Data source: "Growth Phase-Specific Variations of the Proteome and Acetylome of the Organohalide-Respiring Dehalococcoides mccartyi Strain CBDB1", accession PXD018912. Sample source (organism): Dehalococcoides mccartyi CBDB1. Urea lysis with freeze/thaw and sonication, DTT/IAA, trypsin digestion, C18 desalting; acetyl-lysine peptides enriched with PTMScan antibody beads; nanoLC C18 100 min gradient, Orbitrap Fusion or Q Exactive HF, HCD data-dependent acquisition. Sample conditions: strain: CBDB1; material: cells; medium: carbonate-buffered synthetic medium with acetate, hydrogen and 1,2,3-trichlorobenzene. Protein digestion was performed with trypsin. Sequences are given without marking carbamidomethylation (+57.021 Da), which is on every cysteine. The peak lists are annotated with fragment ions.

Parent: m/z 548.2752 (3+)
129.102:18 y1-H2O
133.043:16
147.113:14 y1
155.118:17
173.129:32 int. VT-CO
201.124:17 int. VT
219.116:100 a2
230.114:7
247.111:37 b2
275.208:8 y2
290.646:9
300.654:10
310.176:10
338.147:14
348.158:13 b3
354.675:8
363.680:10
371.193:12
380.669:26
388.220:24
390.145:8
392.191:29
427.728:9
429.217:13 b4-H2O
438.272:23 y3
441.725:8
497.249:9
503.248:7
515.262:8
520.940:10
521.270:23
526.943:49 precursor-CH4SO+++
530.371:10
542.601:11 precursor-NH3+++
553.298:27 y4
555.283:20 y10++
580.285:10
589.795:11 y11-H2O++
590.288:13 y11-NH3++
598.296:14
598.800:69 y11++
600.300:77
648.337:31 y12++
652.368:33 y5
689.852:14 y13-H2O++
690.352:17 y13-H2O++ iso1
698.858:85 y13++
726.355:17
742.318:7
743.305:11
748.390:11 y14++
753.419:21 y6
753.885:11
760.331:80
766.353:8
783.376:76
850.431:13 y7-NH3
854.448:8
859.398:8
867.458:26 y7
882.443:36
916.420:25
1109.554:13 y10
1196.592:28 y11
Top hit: M[+15.9949]VTVSGGQNTVDYKK
Probability correct: 99%
Modified residues: oxidation on M1
Formula: C69H115N19O25S
Calculated mass: 1641.8032 Da
Precursor mass error: +0.3 ppm
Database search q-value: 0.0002
From protein: Vitamin B12-dependent ribonucleotide reductase (nrdA, A0A916KLQ9)
Protein's organism: Dehalococcoides mccartyi